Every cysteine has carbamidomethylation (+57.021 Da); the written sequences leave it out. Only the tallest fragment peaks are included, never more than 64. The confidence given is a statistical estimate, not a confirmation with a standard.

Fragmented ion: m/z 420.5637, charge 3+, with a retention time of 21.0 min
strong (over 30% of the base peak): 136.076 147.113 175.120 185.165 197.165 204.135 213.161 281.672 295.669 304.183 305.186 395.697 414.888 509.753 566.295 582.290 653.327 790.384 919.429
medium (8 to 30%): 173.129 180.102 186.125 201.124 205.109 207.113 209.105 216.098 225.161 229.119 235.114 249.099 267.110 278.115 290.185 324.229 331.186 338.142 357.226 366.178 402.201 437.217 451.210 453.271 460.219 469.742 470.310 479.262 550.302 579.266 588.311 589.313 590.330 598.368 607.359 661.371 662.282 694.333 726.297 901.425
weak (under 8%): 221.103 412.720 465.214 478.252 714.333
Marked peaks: 147.113 y(1) +K; 204.135 y(2) +G; 305.186 y(3) +T; 582.290 y(5) +YN; 653.327 y(6) +A; 790.384 y(7) +H; 395.697 y(7)²⁺; 919.429 y(8) +E; 460.219 y(8)²⁺; 509.753 y(9)²⁺ +V; 566.295 y(10)²⁺ +I; 607.359 b(5); 304.183 b(5)²⁺; 478.252 b(8)²⁺ +AYN; 186.125 y(2)-H2O; 402.201 y(4)-NH3; 901.425 y(8)-H2O; 451.210 y(8)-H2O²⁺; 225.161 b(2)-NH3; 324.229 b(3)-NH3; 453.271 b(4)-NH3; 590.330 b(5)-NH3; 295.669 b(5)-NH3²⁺; 661.371 b(6)-NH3; 331.186 b(6)-NH3²⁺; 412.720 b(7)-NH3²⁺; 469.742 b(8)-NH3²⁺; 414.888 prec-NH3³⁺; 185.165 int(IV-CO); 201.124 int(VE-CO); 209.105 int(HA); 213.161 int(IV); 216.098 int(NT); 229.119 int(VE); 249.099 int(EH-H2O); 267.110 int(EH); 278.115 int(YN); 366.178 int(VEH); 437.217 int(VEHA); 479.262 int(IVEH); 136.076 immonium Y
Peptide call: KIVEHAYNTGK (confidence 99%)
Modifications: none | Share of listed intensity explained: 78% | Bond coverage: 9 of 10 | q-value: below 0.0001

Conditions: The sample comes from Bombyx mori. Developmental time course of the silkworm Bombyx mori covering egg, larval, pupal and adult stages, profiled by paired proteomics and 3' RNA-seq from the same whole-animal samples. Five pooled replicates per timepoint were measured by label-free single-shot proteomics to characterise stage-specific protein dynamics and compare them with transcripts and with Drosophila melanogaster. The sample: material: whole animal; time: pupa, day 3 post-pupation; stage: pupa. The protease here was trypsin. For these measurements the instrument was Orbitrap Exploris 480 and fragmentation was done by HCD.